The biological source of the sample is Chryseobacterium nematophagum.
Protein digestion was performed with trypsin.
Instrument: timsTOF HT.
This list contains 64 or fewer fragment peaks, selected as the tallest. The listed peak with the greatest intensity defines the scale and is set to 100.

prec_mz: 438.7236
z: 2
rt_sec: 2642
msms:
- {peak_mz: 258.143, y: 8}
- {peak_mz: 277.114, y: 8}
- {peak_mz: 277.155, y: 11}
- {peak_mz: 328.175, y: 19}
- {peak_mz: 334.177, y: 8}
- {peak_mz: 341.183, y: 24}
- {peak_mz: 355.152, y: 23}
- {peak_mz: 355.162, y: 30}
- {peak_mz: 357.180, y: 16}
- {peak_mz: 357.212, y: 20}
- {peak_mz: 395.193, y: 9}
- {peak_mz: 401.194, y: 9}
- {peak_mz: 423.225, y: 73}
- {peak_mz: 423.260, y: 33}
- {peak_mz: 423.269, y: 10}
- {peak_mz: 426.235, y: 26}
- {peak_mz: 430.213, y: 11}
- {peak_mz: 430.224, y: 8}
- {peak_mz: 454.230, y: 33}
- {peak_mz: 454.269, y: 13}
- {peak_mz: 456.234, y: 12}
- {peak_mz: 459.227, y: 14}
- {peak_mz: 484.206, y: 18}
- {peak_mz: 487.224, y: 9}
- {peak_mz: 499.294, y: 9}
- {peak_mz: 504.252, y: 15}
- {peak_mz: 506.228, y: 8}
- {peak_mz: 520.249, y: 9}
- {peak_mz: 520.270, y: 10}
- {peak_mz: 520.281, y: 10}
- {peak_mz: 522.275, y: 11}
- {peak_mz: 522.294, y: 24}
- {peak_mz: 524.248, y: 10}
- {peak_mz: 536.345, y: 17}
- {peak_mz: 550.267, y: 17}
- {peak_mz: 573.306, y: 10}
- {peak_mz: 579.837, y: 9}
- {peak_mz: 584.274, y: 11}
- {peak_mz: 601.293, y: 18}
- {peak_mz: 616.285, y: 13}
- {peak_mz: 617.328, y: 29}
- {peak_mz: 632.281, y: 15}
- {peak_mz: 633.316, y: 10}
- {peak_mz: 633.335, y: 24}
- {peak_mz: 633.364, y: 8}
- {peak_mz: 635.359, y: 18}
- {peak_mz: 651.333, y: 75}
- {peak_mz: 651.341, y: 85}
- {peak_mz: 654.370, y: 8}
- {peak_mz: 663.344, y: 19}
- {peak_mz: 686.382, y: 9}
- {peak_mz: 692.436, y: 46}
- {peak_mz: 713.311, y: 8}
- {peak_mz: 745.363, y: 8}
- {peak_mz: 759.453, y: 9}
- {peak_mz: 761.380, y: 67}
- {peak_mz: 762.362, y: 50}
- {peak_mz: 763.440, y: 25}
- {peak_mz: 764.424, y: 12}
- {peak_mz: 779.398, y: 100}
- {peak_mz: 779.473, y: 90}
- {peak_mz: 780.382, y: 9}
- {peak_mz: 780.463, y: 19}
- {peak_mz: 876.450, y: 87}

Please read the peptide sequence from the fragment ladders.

Precursor m/z 438.7236 at 2+ works out to 875.433 Da neutral mass.

The y series is read from the C-terminus and starts from water plus a proton (19.018):
y ion 423.225: +404.207 = a gap that this step does not resolve
y ion 522.294: +99.069 = V
y ion 651.333: +129.039 = E
y ion 779.398: +128.065 = Q
MH+ minus the last y ion: 97.04 = P

Starting from a proton (1.007), the b series reads from the N-terminus:
b ion 355.162: +354.155 = a gap that this step does not resolve
b ion 454.230: +99.068 = V
b ion 601.293: +147.063 = F
Gap between the last b ion and the whole peptide (MH+, less water): 257.14 = a gap that fits A + W, or E + K, or R + T (order open)

Reading, N- to C-terminus: PQEVF[257.14] (unresolved stretches are given as masses).

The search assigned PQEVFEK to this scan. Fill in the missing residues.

EK accounts for the 257.14 gap (calc. 257.138).
Whole peptide: calculated 875.439 Da, measured 875.433.

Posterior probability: 0.90
Fragment matches:
  423.23 y3
  522.29 y4
  651.33 y5
  779.40 y6
  355.16 b3
  454.23 b4
  601.29 b5
  258.14 y2-H2O
  761.38 y6-H2O
  762.36 y6-NH3
  584.27 b5-NH3
  713.31 b6-NH3
  426.24 a4
  573.31 a5
  430.21 precursor-NH3^2+
  876.45 precursor
  357.18 int(QEV)